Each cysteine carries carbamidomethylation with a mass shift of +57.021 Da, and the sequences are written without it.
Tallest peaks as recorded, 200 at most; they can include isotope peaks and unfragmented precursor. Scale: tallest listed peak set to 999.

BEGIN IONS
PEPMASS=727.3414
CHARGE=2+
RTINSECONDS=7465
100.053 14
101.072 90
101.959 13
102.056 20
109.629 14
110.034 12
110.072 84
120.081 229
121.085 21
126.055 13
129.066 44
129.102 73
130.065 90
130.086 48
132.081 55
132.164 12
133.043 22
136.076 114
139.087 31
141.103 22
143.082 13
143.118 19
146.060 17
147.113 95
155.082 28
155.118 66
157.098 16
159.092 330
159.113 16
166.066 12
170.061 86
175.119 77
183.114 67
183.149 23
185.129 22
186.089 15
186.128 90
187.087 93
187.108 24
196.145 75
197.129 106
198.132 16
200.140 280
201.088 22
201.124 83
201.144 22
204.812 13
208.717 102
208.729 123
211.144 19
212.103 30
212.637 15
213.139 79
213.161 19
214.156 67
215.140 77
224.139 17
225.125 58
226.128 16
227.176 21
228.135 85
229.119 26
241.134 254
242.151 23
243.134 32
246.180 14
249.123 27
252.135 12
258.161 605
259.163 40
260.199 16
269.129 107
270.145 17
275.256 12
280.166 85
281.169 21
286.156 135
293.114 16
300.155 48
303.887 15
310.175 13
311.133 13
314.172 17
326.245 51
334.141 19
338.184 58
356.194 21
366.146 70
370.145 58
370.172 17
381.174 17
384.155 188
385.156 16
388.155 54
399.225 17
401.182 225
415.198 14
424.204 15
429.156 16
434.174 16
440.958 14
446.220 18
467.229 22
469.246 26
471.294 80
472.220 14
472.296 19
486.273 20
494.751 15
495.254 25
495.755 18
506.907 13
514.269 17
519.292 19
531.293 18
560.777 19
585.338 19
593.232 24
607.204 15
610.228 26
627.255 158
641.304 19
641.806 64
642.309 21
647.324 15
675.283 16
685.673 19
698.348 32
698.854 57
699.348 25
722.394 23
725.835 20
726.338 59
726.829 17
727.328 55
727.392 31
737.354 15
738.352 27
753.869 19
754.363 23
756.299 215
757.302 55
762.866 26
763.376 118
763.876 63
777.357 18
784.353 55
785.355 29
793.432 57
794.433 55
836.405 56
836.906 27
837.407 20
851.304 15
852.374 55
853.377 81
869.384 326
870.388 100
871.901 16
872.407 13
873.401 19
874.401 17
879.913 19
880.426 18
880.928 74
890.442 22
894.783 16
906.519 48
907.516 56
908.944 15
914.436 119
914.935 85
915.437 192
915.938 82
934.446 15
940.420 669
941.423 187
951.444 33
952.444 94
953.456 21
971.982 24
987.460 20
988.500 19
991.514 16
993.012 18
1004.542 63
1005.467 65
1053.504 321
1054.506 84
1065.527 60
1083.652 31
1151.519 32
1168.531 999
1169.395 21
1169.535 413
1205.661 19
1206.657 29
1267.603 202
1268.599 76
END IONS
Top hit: WVDIALECERY, probability 99%
Calculated monoisotopic mass: 1452.6708 Da
Cleavages seen: 9 of 10
Precursor neutral mass: 1452.668 Da
What each peak is: 102.056 -> E immonium; 133.043 -> C(cam) immonium; 136.076 -> Y immonium; 159.092 -> W immonium; 185.129 -> int IA; 201.124 -> int DI-CO; 215.140 -> int LE-CO; 225.125 -> int LE-H2O; 226.128 -> int LE-H2O M+1; 229.119 -> int DI; 243.134 -> int LE; 258.161 -> a2+; 259.163 -> a2+ M+1; 286.156 -> b2+; 300.155 -> int DIA; 314.172 -> int ALE; 338.184 -> y2+; 399.225 -> int VDIA; 401.182 -> b3+; 467.229 -> y3+; 486.273 -> a4+; 514.269 -> b4+; 610.228 -> y4-NH3+; 627.255 -> y4+; 756.299 -> y5+; 757.302 -> y5+ M+1; 869.384 -> y6+; 870.388 -> y6+ M+1; 940.420 -> y7+; 941.423 -> y7+ M+1; 987.460 -> b8+; 1053.504 -> y8+; 1054.506 -> y8+ M+1; 1168.531 -> y9+; 1169.535 -> y9+ M+1; 1267.603 -> y10+; 1268.599 -> y10+ M+1

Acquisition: The biological source of the sample is Homo sapiens. Sample details: material: stimulated saliva; extract: LysC and trypsin digest; method: nano-LC C18 reversed phase, Q Exactive HF, top12 DDA HCD. Ions fragmented via HCD.